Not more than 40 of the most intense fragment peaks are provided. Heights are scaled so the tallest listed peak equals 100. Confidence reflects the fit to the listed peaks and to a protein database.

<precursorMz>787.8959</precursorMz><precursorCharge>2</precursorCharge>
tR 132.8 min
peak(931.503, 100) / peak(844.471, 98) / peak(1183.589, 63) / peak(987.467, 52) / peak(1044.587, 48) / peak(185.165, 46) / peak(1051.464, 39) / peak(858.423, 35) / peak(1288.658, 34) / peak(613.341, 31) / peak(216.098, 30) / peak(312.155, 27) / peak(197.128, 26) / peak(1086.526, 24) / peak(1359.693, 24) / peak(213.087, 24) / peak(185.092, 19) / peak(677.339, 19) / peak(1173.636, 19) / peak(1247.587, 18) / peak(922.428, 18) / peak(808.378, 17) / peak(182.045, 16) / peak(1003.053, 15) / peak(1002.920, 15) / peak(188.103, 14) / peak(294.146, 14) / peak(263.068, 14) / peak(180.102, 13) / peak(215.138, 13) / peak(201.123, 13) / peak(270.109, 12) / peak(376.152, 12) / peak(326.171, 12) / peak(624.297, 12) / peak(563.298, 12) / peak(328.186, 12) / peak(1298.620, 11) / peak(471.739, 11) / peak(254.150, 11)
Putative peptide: NTADELSPALGMLSR
Confidence: almost certain
PTMs: none
Molecular formula: C65H111N19O24S
Calculated mass: 1573.7770 Da
Mass error: +0.2 ppm
Explained intensity: 38%
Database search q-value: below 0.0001
Source protein: Transcription-repair-coupling factor (mfd, Q8KEN4)
Protein's organism: Chlorobaculum tepidum
Order not shown by the fragments: N1-T2, P8-L10, G11-R15
Assignments:
a2 188.10
b2 216.10
b3-NH3 270.11
y5 563.30
y8 844.47
y9 931.50
y10 1044.59
y11 1173.64
y12 1288.66
y13 1359.69

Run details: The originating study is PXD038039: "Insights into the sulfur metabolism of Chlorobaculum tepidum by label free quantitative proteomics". Species sampled: Chlorobaculum tepidum TLS. Conditions of this sample: material: whole cell lysate; time: 40 hours post incubation. Enzyme used for proteolysis: trypsin. The technique used to fragment the peptides was HCD.